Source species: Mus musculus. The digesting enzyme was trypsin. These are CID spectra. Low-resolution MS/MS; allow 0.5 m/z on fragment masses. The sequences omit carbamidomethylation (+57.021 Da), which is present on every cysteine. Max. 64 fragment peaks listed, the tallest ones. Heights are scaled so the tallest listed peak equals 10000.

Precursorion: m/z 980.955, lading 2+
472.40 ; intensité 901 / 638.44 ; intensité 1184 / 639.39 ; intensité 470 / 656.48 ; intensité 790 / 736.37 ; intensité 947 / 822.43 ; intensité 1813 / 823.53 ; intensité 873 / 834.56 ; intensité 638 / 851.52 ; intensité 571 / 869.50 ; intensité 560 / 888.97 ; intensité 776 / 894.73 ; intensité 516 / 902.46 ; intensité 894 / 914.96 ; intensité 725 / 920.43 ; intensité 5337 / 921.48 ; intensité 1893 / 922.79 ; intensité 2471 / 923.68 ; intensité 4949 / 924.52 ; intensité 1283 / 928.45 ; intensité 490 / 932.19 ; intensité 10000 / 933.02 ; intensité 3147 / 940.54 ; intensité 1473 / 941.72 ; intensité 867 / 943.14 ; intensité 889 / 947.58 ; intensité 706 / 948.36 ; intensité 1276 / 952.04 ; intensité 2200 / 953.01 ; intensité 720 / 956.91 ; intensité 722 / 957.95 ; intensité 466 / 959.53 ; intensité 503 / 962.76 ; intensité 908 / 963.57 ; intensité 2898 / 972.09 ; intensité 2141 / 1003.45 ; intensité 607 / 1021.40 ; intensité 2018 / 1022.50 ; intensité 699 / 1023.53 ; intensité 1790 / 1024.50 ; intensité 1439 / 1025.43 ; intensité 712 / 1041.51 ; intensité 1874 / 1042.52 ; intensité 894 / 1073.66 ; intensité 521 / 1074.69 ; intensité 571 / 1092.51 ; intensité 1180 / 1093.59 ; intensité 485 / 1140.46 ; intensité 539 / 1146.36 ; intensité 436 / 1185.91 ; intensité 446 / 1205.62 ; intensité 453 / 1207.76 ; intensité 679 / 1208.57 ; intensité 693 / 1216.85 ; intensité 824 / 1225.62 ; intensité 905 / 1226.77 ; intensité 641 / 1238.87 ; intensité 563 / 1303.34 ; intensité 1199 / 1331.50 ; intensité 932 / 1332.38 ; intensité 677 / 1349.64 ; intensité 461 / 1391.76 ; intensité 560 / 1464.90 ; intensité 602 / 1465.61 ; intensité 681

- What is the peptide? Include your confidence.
  PALDTNGSLATPSPS(+79.97)PEAR
Estimated confidence: good, 90%
Alternative assignments: PALDTNGSLATPS(+79.97)PSPEAR [speculative, 10%]
The doubt is over which residue is modified.

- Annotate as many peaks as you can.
  y4: 472.40
y6-H3PO4: 638.44
y6: 736.37
y8-H3PO4: 822.43
y8-H3PO4 iso1: 823.53
b9-H2O: 851.52
b9: 869.50
y8-H2O: 902.46
y8: 920.43
y8 iso1: 921.48
y18-H2O²⁺ or y9-H3PO4: 923.68
p-H3PO4²⁺: 932.19
b10: 940.54
b10 iso1: 941.72
p-H2O²⁺: 972.09
y9-H2O: 1003.45
y9: 1021.40
y9 iso1: 1022.50
b11-H2O: 1023.53
b11: 1041.51
b11 iso1: 1042.52
y10: 1092.51
y10 iso1: 1093.59
y11: 1205.62
b13-H2O: 1207.76
b13-NH3: 1208.57
b13: 1225.62
b13 iso1: 1226.77
y13: 1349.64
b15-H3PO4: 1391.76

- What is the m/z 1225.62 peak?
  m/z: 1225.62 | Ion: b13 | Description: the first 13 residues (PALDTNGSLATPS), charge 1+

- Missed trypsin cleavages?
  Zero missed sites.

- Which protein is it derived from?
  LIM domain-binding protein 3 (Ldb3, Q9JKS4), residues 109 to 127.

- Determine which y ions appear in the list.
  y4, y6, y8, y9, y10, y11 and y13.